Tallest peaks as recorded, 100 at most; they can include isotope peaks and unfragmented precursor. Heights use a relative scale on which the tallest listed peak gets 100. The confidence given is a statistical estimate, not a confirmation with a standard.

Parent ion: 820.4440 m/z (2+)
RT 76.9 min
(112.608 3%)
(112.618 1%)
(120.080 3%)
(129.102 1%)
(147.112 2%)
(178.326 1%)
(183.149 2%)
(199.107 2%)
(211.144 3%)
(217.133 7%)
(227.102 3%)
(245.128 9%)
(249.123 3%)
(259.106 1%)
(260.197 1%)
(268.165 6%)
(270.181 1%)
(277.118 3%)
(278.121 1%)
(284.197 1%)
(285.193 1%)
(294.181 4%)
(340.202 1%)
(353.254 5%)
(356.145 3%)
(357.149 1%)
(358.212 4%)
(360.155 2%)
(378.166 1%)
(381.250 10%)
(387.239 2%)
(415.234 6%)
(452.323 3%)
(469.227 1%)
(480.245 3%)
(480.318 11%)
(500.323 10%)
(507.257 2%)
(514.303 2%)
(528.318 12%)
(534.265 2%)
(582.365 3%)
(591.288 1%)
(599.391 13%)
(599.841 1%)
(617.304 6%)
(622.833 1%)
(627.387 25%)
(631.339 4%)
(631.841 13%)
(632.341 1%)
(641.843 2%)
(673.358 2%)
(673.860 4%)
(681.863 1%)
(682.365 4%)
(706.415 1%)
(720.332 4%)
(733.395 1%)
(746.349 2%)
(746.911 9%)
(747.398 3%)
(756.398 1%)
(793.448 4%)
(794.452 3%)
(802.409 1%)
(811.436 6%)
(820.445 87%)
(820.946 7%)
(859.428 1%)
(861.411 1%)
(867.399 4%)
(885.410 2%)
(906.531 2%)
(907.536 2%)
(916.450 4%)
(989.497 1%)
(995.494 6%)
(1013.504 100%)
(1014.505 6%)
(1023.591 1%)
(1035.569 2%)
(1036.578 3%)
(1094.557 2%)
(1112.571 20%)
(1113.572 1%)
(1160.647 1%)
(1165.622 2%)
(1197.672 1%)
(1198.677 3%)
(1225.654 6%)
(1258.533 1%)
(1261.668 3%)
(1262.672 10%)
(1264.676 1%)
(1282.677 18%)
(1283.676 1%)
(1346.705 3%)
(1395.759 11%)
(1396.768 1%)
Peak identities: 1013.504 = y9, 820.445 = precursor++, 627.387 = b6, 1112.571 = y10, 1282.677 = y12, 599.391 = a6, 528.318 = b5, 1395.759 = y13, 480.318 = internal PLGLV, 381.250 = internal PLGL, 500.323 = a5, 746.911 = y14++, 245.128 = b2, 820.946 = precursor++ iso1, 217.133 = a2, 268.165 = internal PLG, 811.436 = precursor-H2O++, 1014.505 = y9 iso1, 617.304 = y5, 1225.654 = y11, 995.494 = y9-H2O, 415.234 = b4, 358.212 = b3, 916.450 = y8, 673.860 = b13++, 294.181 = y2, 249.123 = internal EF-CO, 747.398 = b14++, 480.245 = y4, 120.080 = immonium F, 1346.705 = b13, 277.118 = internal EF, 211.144 = internal PL, 183.149 = internal PL-CO, 507.257 = y9++, 534.265 = internal PGLEH, 746.349 = y6, 147.112 = y1, 641.843 = y12++, 387.239 = a4, 1094.557 = y10-H2O, 284.197 = internal LGL, 270.181 = internal GLV, 1160.647 = b11, 591.288 = internal PGLEHG, 259.106 = internal EF-H2O, 1264.676 = y12-H2O, 1023.591 = b10, 859.428 = y7, 1113.572 = y10 iso1, 1283.676 = y12 iso1, 129.102 = y1-H2O, 1396.768 = y13 iso1, 278.121 = internal EF iso1, 340.202 = b3-H2O
Peptide candidates: {"FPLGLVPGLEHGEFK": 0.99}
Calculated mass: 1638.8770 Da; Explained intensity: 80%; Backbone bonds with an ion: 13 of 14; Taxon: Rhodotorula toruloides; Neutral mass: 1638.873 Da; Residues whose order the peaks leave open: G12-E13

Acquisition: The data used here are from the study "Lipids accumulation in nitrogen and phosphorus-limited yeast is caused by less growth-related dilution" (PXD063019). Organisms in this study: Yarrowia lipolytica and Rhodotorula toruloides. Sample details: strain: IFO0880; material: cells; method: label-free data-dependent acquisition, Orbitrap Fusion Lumos. Protease used: trypsin. MS/MS fragmentation: HCD.